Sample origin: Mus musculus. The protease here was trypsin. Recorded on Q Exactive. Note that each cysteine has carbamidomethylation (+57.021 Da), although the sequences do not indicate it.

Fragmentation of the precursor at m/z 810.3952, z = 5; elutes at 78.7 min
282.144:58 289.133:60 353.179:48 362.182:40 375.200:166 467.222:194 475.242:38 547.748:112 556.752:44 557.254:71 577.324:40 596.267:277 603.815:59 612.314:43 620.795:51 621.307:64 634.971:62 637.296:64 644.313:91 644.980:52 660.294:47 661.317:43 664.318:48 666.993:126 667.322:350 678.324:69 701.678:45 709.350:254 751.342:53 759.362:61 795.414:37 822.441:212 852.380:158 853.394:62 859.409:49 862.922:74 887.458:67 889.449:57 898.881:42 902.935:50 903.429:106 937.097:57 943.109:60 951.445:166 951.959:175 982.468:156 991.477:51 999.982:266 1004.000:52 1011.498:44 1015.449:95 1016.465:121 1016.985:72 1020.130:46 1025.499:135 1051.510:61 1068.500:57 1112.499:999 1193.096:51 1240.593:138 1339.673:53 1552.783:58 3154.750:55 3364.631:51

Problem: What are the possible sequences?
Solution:
1. [Acetyl]-STVHEILCKLSLEGDHSTPPSAYGSVKPYTNFDAER	confident, 99%

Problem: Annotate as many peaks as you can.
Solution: 375.200 -> y3+, 637.296 -> y5+, 751.342 -> y6+, 852.380 -> y7+, 1015.449 -> y8+, 1112.499 -> y9+, 556.752 -> y9++, 1240.593 -> y10+, 620.795 -> y10++, 1339.673 -> y11+, 859.409 -> y15++, 902.935 -> y16++, 951.445 -> y17++, 999.982 -> y18++, 666.993 -> y18+++, 467.222 -> b4+, 596.267 -> b5+, 709.350 -> b6+, 822.441 -> b7+, 982.468 -> b8+, 1552.783 -> b13+, 862.922 -> b15++, 621.307 -> b16+++, 1025.499 -> b18++, 547.748 -> y9-H2O++, 661.317 -> y11-H2O++, 991.477 -> y18-NH3++, 603.815 -> b10-NH3++, 1016.985 -> b18-NH3++, 1193.096 -> b22-NH3++, 282.144 -> internal-PPS, 289.133 -> internal-CK, 353.179 -> internal-PPSA

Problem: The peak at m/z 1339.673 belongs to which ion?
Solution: Peak m/z 1339.673 -> y11+: the last 11 residues (VKPYTNFDAER), charge 1+.

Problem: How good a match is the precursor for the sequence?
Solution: The calculated value is m/z 810.3937, and the resulting error is +1.9 ppm.